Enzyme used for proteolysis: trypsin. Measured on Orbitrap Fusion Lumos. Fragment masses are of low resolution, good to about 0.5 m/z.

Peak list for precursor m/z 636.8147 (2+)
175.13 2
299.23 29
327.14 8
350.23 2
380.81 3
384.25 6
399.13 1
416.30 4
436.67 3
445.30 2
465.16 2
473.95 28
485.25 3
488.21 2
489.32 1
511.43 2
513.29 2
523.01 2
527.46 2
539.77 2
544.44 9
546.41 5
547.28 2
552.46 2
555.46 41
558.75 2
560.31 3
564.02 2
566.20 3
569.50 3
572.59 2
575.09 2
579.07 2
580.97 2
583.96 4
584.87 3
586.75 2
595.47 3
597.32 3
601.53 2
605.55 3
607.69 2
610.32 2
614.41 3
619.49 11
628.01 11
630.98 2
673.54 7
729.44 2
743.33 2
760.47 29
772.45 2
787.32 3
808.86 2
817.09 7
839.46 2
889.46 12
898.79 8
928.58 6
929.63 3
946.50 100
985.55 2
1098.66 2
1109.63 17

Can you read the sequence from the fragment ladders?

The precursor is at m/z 636.8147, its charge is 2+, and its neutral mass is 1271.615 Da.

y series (read from the C-terminus; start 19.018, water plus a proton):
y1 175.13: +156.11 = R
y3 416.30: +241.17 = a gap, perhaps K/Q + L/I
y4 544.44: +128.14 = K/Q
y5 673.54: +129.10 = E
y6 760.47: +86.93 = S
y7 889.46: +128.99 = E
y8 946.50: +57.04 = G
y9 1109.63: +163.13 = Y
The gap from the last y ion to the whole peptide (MH+) is 162.99, which corresponds to Y

Start at 1.007 (a proton) and follow the b series from the N-terminus:
b2 327.14: +326.13 = perhaps Y + Y
b3 384.25: +57.11 = G
b4 513.29: +129.04 = E
b6 729.44: +216.15 = a gap, perhaps D + T, or E + S
b(n) 1098.66: +369.22 = an unread stretch
Subtract the last b ion from the whole peptide (MH+, less water): 155.95 = R

Partial sequence: YYGESE(K/Q)(241.17 Da)R.

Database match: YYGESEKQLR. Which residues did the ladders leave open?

241.17 = QL (calculated 241.143)
Peptide mass: 1271.615 Da (calculated).

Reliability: very strong, 99%
Peak labels: 175.13 (y1); 299.23 (a2); 327.14 (b2); 380.81 (y6++); 384.25 (b3); 416.30 (y3); 445.30 (y7++); 473.95 (y8++); 485.25 (a4); 513.29 (b4); 527.46 (y4-NH3); 544.44 (y4); 555.46 (y9++); 628.01 (precursor-H2O++); 673.54 (y5); 729.44 (b6); 760.47 (y6); 889.46 (y7); 928.58 (y8-H2O); 929.63 (y8-H2O isotope); 946.50 (y8); 1098.66 (b9); 1109.63 (y9)